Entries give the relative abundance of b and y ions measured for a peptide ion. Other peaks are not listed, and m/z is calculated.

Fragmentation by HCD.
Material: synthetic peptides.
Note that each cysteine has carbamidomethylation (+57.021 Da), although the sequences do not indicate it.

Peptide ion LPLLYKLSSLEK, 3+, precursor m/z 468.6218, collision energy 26
147.113; 57 y1
211.144; 184 b2
276.155; 24 y2
324.228; 89 b3
338.697; 23 y6²⁺
364.739; 29 b6²⁺
389.239; 12 y3
402.745; 23 y7²⁺
421.281; 9 b7²⁺
437.312; 17 b4
476.271; 43 y4
484.277; 96 y8²⁺
540.819; 246 y9²⁺
563.304; 146 y5
597.361; 426 y10²⁺
600.376; 13 b5
645.887; 999 y11²⁺
676.388; 136 y6
728.471; 26 b6
804.483; 75 y7
967.546; 98 y8
1015.619; 9 b9
1080.630; 54 y9
1193.714; 7 y10

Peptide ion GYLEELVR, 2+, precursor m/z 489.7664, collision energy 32
175.119; 181 y1
221.092; 381 b2
274.187; 83 y2
334.176; 76 b3
379.724; 45 y6²⁺
387.271; 171 y3
463.219; 11 b4
516.314; 584 y4
645.357; 999 y5
758.441; 819 y6

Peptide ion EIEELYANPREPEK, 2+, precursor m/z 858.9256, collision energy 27
147.113; 93 y1
243.134; 175 b2
372.177; 309 b3
373.208; 295 y3
501.219; 463 b4
502.251; 97 y4
552.278; 47 y9²⁺
608.820; 109 y10²⁺
614.303; 324 b5
658.352; 54 y5
673.341; 227 y11²⁺
737.862; 519 y12²⁺
755.405; 999 y6
777.367; 190 b6
785.873; 15 b13²⁺
794.404; 156 y13²⁺
848.404; 173 b7
869.448; 619 y7
940.485; 840 y8
962.447; 90 b8
1103.548; 878 y9
1215.600; 67 b10
1216.632; 283 y10
1344.643; 183 b11
1345.675; 223 y11
1474.717; 104 y12
1570.738; 42 b13

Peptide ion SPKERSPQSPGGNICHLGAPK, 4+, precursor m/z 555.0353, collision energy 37
147.113; 436 y1
157.097; 414 b3²⁺
185.092; 329 b2
244.166; 999 y2
311.687; 97 y6²⁺
315.203; 83 y3
372.224; 314 y4
407.545; 91 y12³⁺
455.741; 238 b8²⁺
485.308; 274 y5
499.257; 203 b9²⁺
505.266; 91 y9²⁺
533.777; 149 y10²⁺
562.287; 75 y11²⁺
576.294; 147 b11²⁺
578.278; 165 b16³⁺
604.805; 236 b12²⁺
610.814; 187 y12²⁺
622.367; 240 y6
634.979; 249 b18³⁺
635.651; 232 y18³⁺
654.330; 115 y13²⁺
661.826; 555 b13²⁺
678.350; 64 y19³⁺
718.359; 215 y14²⁺
718.368; 215 b14²⁺
782.398; 288 y7
798.383; 184 b15²⁺
895.482; 114 y8
910.474; 90 b8
997.506; 149 b9

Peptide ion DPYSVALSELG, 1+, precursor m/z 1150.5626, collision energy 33
189.123; 38 y2
213.087; 94 b2
318.166; 8 y3
376.150; 238 b3
405.198; 18 y4
463.182; 330 b4
562.251; 226 b5
633.288; 999 b6
746.372; 346 b7
833.404; 78 b8
962.447; 34 b9
1075.531; 17 b10

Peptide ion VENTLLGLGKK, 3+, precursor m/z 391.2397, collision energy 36
147.113; 247 y1
223.160; 13 y4²⁺
229.118; 352 b2
251.671; 43 y5²⁺
275.208; 196 y2
308.213; 9 y6²⁺
332.229; 532 y3
343.161; 145 b3
444.209; 181 b4
445.313; 192 y4
502.335; 999 y5
615.419; 637 y6
728.503; 183 y7
829.551; 83 y8

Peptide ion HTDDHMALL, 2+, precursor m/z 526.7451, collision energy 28
132.102; 66 y1
239.114; 37 b2
245.186; 96 y2
303.617; 175 b5²⁺
316.223; 23 y3
369.137; 365 b6²⁺
404.656; 999 b7²⁺
447.264; 18 y4
461.198; 265 b8²⁺
606.227; 169 b5
737.267; 58 b6
808.304; 147 b7
915.424; 32 y8

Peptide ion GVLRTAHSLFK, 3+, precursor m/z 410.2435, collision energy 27
147.113; 233 y1
157.097; 91 b2
294.181; 197 y2
299.687; 19 b6²⁺
316.182; 152 y5²⁺
351.700; 16 y6²⁺
368.217; 292 b7²⁺
407.265; 72 y3
411.733; 523 b8²⁺
426.282; 37 b4
468.275; 234 b9²⁺
480.275; 87 y8²⁺
494.297; 389 y4
527.330; 40 b5
536.817; 999 y9²⁺
541.809; 134 b10²⁺
586.351; 25 y10²⁺
598.367; 345 b6
631.356; 112 y5
735.426; 44 b7
803.441; 19 y7
822.458; 32 b8
935.542; 22 b9

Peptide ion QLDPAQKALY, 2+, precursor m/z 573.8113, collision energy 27
182.081; 725 y1
242.150; 350 b2
295.165; 318 y2
357.177; 271 b3
391.214; 34 b7²⁺
395.727; 599 y7²⁺
426.732; 249 b8²⁺
453.240; 58 y8²⁺
483.274; 110 b9²⁺
494.297; 203 y4
525.267; 76 b5
622.356; 130 y5
653.325; 73 b6
693.393; 70 y6
781.420; 29 b7
790.446; 999 y7
852.457; 233 b8
905.473; 499 y8
965.541; 117 b9
1018.557; 31 y9

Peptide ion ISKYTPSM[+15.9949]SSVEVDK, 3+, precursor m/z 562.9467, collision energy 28
147.113; 142 y1
201.123; 147 b2
262.140; 167 y2
295.163; 15 y5²⁺
329.218; 31 b3
338.679; 15 y6²⁺
345.695; 39 b6²⁺
361.208; 144 y3
382.195; 28 y7²⁺
389.211; 41 b7²⁺
455.713; 73 y8²⁺
462.728; 42 b8²⁺
490.251; 209 y4
492.282; 50 b4
499.229; 25 y9²⁺
506.244; 69 b9²⁺
547.755; 454 y10²⁺
589.319; 235 y5
593.329; 234 b5
598.279; 67 y11²⁺
663.816; 11 b12²⁺
676.351; 263 y6
679.811; 16 y12²⁺
690.382; 12 b6
743.858; 300 y13²⁺
763.383; 656 y7
770.864; 22 b14²⁺
777.414; 92 b7
787.374; 999 y14²⁺
910.419; 147 y8
924.450; 24 b8
997.451; 83 y9
1094.503; 175 y10
1195.551; 51 y11
1197.582; 16 b11
1358.614; 50 y12

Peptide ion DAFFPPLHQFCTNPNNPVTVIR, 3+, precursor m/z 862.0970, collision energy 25
187.071; 28 b2
288.203; 27 y2
334.140; 375 b3
481.208; 139 b4
505.293; 275 y9²⁺
578.261; 27 b5
684.440; 300 y6
731.335; 34 b12²⁺
798.483; 110 y7
1004.015; 47 y17²⁺
1009.579; 275 y9
1052.542; 999 y18²⁺
1126.076; 166 y19²⁺
1575.705; 102 b13

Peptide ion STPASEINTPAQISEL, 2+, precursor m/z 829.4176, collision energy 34
132.102; 344 y1
189.087; 999 b2
261.145; 220 y2
286.140; 119 b3
348.177; 319 y3
357.177; 411 b4
444.209; 87 b5
573.251; 213 b6
589.319; 77 y5
686.336; 141 b7
757.409; 407 y7
800.378; 69 b8
901.426; 295 b9
1069.516; 70 b11
1197.575; 101 b12

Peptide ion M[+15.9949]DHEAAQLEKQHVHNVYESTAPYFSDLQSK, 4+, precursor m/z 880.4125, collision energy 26
147.113; 17 y1
234.145; 54 y2
263.070; 25 b2
362.203; 59 y3
475.287; 128 y4
529.171; 61 b4
542.769; 508 y9²⁺
557.595; 25 b14³⁺
578.288; 76 y10²⁺
590.314; 71 y5
595.609; 218 b15³⁺
600.208; 48 b5
628.632; 239 b16³⁺
671.245; 69 b6
677.346; 215 y6
682.987; 70 b17³⁺
726.001; 307 b18³⁺
755.011; 129 b19³⁺
767.359; 91 b13²⁺
788.694; 41 b20³⁺
799.304; 83 b7
812.373; 92 b21³⁺
824.415; 437 y7
835.889; 42 b14²⁺
892.910; 77 b15²⁺
912.388; 62 b8
942.445; 166 b16²⁺
987.478; 262 y8
1023.976; 83 b17²⁺
1041.431; 71 b9
1084.531; 999 y9
1088.497; 114 b18²⁺
1155.568; 126 y10
1218.056; 54 b21²⁺
1343.648; 58 y12

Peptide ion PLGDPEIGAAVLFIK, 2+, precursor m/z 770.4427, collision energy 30
147.113; 136 y1
211.144; 319 b2
260.197; 122 y2
268.166; 146 b3
381.250; 15 y7²⁺
383.193; 999 b4
407.265; 85 y3
520.349; 116 y4
579.350; 117 y11²⁺
609.288; 67 b6
619.418; 31 y5
690.455; 40 y6
722.372; 90 b7
761.492; 27 y7
818.513; 233 y8
850.430; 20 b9
931.598; 93 y9
1060.640; 44 y10
1133.620; 46 b12
1157.693; 536 y11
1272.720; 40 y12
1280.688; 36 b13
1329.741; 203 y13
1442.825; 39 y14